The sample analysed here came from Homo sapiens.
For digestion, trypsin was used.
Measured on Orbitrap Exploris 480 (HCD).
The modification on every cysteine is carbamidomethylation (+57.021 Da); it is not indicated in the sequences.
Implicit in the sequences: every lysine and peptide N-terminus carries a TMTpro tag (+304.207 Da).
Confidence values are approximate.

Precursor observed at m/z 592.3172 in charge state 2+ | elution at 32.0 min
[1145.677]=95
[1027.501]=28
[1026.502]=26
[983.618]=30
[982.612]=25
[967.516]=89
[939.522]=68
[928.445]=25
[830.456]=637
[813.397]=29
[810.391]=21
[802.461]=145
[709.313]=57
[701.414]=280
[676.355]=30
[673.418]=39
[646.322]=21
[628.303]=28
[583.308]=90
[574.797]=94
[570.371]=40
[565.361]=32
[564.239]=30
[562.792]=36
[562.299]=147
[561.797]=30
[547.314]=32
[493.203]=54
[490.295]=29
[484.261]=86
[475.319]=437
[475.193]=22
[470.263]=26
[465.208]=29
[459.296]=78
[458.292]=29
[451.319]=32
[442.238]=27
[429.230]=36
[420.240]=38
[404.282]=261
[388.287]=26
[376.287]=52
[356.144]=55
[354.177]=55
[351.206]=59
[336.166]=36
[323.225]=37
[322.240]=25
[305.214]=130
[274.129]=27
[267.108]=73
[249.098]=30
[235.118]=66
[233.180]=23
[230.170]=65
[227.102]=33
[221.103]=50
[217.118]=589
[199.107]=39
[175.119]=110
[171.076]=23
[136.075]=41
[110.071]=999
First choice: VAPEEHPT - 95%
Elemental formula: C46[13C]7H83N11[15N]2O17; Theoretical neutral mass: 1182.6205 Da; Share of listed intensity explained: 73%; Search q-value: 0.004
What each peak is:
y2+: 217.12
y3+: 354.18
y6+: 709.31
b1+: 404.28
b2+: 475.32
b4+: 701.41
b5+: 830.46
b6+: 967.52
b6++: 484.26
y2-H2O+: 199.11
y3-H2O+: 336.17
y4-H2O+: 465.21
a1+: 376.29
a4+: 673.42
a5+: 802.46
a6+: 939.52
precursor-H2O++: 583.31
internal-PE: 227.10
internal-HP: 235.12
internal-EH-H2O: 249.10
internal-EH: 267.11
internal-PEE: 356.14
internal-PEEH: 493.20
imm(H): 110.07
tag ion: 305.21